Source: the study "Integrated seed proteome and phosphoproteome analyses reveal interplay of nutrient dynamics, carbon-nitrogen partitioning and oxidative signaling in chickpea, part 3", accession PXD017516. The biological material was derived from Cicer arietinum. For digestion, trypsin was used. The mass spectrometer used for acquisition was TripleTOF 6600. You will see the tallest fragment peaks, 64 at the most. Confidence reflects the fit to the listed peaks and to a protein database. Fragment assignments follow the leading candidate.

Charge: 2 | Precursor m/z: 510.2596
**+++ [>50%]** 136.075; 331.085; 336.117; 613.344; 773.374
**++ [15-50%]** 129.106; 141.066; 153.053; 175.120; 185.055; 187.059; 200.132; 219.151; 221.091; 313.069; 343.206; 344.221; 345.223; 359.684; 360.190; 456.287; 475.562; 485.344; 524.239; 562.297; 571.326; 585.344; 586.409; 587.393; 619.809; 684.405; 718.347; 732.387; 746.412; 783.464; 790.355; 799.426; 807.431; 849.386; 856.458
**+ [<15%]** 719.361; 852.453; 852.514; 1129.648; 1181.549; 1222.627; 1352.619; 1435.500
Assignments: 136.075 -> imm. Y, 175.120 -> y1, 221.091 -> b2, 336.117 -> b3, 343.206 -> y3, 456.287 -> y4, 571.326 -> y5, 684.405 -> y6, 799.426 -> y7, 856.458 -> y8
Matches:
* YGDLDIPAR 99%
Modifications: none
Formula: C45H70N12O15
Explained intensity: 31%
Bonds covered: 7 of 8
Protein match: Rubisco accumulation factor 1.1, chloroplastic (LOC101509923, A0A1S2XXP0)
Position in protein: 88-96
Organism: Cicer arietinum
Stretches of unproven order: P7-A8